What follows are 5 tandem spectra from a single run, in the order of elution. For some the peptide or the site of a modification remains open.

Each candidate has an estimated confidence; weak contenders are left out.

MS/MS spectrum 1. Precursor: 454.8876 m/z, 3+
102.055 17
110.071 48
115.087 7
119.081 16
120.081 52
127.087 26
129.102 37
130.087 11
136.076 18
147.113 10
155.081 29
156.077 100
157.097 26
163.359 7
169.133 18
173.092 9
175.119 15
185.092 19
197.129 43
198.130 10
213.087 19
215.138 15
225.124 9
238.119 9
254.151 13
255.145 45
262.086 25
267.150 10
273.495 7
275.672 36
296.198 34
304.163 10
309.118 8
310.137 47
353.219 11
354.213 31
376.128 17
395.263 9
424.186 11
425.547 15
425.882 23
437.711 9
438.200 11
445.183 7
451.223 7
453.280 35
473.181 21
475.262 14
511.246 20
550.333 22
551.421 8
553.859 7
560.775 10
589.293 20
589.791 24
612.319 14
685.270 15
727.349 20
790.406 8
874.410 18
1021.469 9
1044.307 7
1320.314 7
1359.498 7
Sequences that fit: {"TC[Carbamidomethyl]NPPDAGPVVVH": "confident, 99%"}
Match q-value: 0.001
Fragment ions: immonium H = 110.071; y1 = 156.077; int GPV = 254.151; y2 = 255.145; b2 = 262.086; y5++ = 275.672; int PVV = 296.198; int PPD = 310.137; int GPVV = 353.219; y3 = 354.213; b3 = 376.128; int PVVV = 395.263; int PPDAG = 438.200; a4 = 445.183; y4 = 453.280; b4 = 473.181; y5 = 550.333

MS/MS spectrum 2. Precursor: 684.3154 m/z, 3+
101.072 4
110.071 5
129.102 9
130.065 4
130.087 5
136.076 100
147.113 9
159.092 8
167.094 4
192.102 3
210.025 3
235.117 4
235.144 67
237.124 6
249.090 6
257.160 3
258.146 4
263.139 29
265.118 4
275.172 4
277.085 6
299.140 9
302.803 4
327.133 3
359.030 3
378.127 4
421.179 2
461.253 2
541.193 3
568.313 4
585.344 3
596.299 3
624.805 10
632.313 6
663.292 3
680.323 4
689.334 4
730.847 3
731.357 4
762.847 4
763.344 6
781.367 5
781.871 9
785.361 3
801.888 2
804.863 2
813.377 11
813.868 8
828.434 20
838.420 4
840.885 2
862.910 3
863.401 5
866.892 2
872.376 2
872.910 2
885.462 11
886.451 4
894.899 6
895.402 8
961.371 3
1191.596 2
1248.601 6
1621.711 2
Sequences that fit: {"VYYTM[Oxidation]EPEH[Carbamidomethyl]PVGNWQK": "tentative, 55%", "VYYTM[Oxidation]EPE[Carbamidomethyl]HPVGNWQK": "doubtful, 15%", "VYYTM[Oxidation]E[Carbamidomethyl]PEHPVGNWQK": "doubtful, 5%"}
The site of the modification is ambiguous.
Fragment ions under the best match: immonium Q = 101.072; immonium H = 110.071; y1-H2O = 129.102; y1-NH3 = 130.087; immonium Y = 136.076; y1 = 147.113; immonium W = 159.092; a2 = 235.144; int YT-CO = 237.124; int TM[Oxidation] = 249.090; y2-H2O = 257.160; y2-NH3 = 258.146; b2 = 263.139; int YT = 265.118; y2 = 275.172; int M[Oxidation]E = 277.085; int YY-CO = 299.140; int YY = 327.133; int PEH[Carbamidomethyl] = 421.179; y3 = 461.253; int YTM[Oxidation]E = 541.193; y10++ = 624.805; y5 = 632.313; y11-H2O++ = 680.323; y11++ = 689.334; y12-CH4SO++ = 730.847; y12++ = 762.847; y12++ isotope = 763.344; y13-CH4SO++ = 781.367; y13-CH4SO++ isotope = 781.871; y13-NH3++ = 804.863; y13++ = 813.377; y7 = 828.434; y14++ = 894.899; y14++ isotope = 895.402; y10 = 1248.601

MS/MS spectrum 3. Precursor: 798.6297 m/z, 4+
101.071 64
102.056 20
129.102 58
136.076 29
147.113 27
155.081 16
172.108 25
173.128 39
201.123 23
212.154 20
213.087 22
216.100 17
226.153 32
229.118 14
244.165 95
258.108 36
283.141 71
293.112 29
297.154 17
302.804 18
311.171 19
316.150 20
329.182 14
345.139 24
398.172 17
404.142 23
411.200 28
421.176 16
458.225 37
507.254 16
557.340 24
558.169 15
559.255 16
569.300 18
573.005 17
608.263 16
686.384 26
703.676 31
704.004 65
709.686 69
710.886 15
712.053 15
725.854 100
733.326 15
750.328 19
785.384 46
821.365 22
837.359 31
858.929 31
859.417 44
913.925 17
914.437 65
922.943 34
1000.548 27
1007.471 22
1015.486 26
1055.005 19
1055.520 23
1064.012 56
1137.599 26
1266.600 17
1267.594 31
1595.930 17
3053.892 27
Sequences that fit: {"LSQEYESIDPGQQFTW[Oxidation]EHSNLEANKPK": "leaning, 70%"}
Fragment ions: immonium Q = 101.071; immonium E = 102.056; y1-H2O = 129.102; immonium Y = 136.076; y1 = 147.113; int PG = 155.081; a2 = 173.128; b2 = 201.123; int DP = 213.087; y2-H2O = 226.153; int ID = 229.118; y2 = 244.165; int QE = 258.108; int PGQ = 283.141; int EY = 293.112; b3-H2O = 311.171; int SID = 316.150; b3 = 329.182; int SQE = 345.139; int PGQQ = 411.200; b4 = 458.225; y5 = 557.340; y10++ = 569.300; y6 = 686.384; y18+++ = 709.686; y12-H2O++ = 725.854; b6 = 750.328; y13++ = 785.384; b7 = 837.359; y14++ = 858.929; y15-NH3++ = 914.437; y15++ = 922.943; y9 = 1000.548; y17++ = 1015.486; y18-H2O++ = 1055.005; y18++ = 1064.012; y10 = 1137.599

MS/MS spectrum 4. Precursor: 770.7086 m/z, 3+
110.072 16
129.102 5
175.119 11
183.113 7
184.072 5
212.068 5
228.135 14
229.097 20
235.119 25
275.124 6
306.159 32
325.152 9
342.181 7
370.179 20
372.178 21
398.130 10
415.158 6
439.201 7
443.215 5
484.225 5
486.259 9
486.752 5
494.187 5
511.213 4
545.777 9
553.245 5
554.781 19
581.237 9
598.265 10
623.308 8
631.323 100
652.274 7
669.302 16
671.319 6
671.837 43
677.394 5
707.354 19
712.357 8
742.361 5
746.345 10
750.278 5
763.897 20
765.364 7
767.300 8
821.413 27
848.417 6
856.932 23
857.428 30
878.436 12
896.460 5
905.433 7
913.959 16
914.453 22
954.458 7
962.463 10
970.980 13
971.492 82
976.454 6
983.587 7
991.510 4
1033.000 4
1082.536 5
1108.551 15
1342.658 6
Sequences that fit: {"C[Pyro-carbamidomethyl]LLNNADLAPHHPKDPVEMR": "leaning, 70%"}
Fragment ions: immonium H = 110.072; y1 = 175.119; int LN = 228.135; a2 = 229.097; int PH = 235.119; int HH = 275.124; y2 = 306.159; a3 = 342.181; b3 = 370.179; int PHH = 372.178; int NNAD = 415.158; int APHH = 443.215; b4 = 484.225; y8++ = 486.259; y9-H2O++ = 545.777; y9++ = 554.781; b5-NH3 = 581.237; b5 = 598.265; y10++ = 623.308; y5 = 631.323; b6-NH3 = 652.274; b6 = 669.302; y11++ = 671.837; y12++ = 707.354; y6 = 746.345; y13++ = 763.897; b7-NH3 = 767.300; y14++ = 821.413; y15-NH3++ = 848.417; y15++ = 856.932; y7-NH3 = 857.428; y16-NH3++ = 905.433; y16++ = 913.959; y16++ isotope = 914.453; y8-NH3 = 954.458; y17-NH3++ = 962.463; y17++ = 970.980; y8 = 971.492; y9 = 1108.551; y11 = 1342.658

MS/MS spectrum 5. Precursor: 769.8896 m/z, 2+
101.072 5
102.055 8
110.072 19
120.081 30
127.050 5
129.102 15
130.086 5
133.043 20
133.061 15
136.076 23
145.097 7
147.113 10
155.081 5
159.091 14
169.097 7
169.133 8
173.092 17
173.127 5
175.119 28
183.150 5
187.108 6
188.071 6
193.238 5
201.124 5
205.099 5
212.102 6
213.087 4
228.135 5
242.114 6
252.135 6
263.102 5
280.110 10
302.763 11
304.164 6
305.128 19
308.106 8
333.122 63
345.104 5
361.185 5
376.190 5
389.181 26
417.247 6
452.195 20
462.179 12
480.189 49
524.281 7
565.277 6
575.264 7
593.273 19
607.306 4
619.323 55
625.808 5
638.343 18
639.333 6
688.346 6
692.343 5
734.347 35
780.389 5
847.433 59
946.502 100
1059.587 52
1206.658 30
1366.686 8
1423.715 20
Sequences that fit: not identified

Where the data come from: Species in the dataset: Mus musculus and Rattus norvegicus. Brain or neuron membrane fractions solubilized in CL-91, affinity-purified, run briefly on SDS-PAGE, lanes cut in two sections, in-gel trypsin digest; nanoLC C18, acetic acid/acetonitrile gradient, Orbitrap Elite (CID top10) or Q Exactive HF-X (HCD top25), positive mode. Sample conditions: genotype: T178B knockdown (shRNA); treatment: affinity purification with anti-PTPRS; method: Q Exactive HF-X, HCD top25. Protease: trypsin.